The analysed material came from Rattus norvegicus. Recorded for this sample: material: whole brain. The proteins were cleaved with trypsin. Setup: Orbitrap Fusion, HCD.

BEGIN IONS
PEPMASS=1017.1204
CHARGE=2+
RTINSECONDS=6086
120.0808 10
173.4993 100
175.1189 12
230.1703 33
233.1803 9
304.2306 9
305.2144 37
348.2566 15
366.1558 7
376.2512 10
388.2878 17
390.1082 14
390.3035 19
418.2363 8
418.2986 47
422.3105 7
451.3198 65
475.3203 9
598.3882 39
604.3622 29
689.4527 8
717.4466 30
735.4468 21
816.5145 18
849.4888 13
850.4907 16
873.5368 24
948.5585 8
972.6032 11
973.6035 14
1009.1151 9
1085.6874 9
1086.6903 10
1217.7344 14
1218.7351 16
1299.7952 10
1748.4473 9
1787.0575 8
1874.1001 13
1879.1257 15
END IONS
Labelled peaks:
mz,ion
451.32,y1
418.30,b1
598.39,y2
305.21,intact tag
717.45,b4
604.36,b3
873.54,b6
735.45,y3
390.30,a1
816.51,b5
1218.74,y8 isotope
1217.73,y8
973.60,b7 isotope
849.49,y4
972.60,b7
1086.69,b8 isotope
120.08,immonium F
1085.69,b8
475.32,b2
948.56,y5
689.45,a4
Candidate peptides:
#1 [TMTpro]-IGELVGVLVNHFK[TMTpro], 0.99
Mods: a TMTpro tag on the N-terminus and a TMTpro tag on K13
Bond coverage: 12 of 12
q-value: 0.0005
Source protein: Unconventional myosin-Id (Myo1d, Q63357)
Residues the ladder does not order: none